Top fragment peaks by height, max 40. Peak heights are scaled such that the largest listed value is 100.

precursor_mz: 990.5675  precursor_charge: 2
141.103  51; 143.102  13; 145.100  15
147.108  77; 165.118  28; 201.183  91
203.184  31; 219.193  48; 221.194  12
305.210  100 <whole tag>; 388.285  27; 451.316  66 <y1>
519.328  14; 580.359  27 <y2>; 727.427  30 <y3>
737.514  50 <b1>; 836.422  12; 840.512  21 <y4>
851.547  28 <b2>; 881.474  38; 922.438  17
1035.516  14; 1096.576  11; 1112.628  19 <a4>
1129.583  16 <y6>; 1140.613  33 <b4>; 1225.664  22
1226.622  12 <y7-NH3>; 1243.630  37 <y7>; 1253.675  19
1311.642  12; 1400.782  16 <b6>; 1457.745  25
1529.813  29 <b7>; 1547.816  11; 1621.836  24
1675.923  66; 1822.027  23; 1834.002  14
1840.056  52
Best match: [+304.2054]-K[+304.2054]NC[+57.0215]ELFEK[+304.2054] 0.99
Modified residues: an iTRAQ 8-plex tag on the N-terminus, an iTRAQ 8-plex tag on K1, carbamidomethylation on C3 and an iTRAQ 8-plex tag on K8
Theoretical neutral mass: 1979.1278 Da
Precursor error: -3.7 ppm
Bonds covered: 6 of 7
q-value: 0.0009
Measured neutral mass: 1979.120 Da

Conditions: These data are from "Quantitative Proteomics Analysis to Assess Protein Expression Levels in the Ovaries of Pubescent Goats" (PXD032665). Material from Capra hircus was analysed. Sample details: strain: Anhui white goat; material: ovary; itraq mix: prepubertal and pubertal ovaries. Enzyme: trypsin. Data acquired on Q Exactive HF.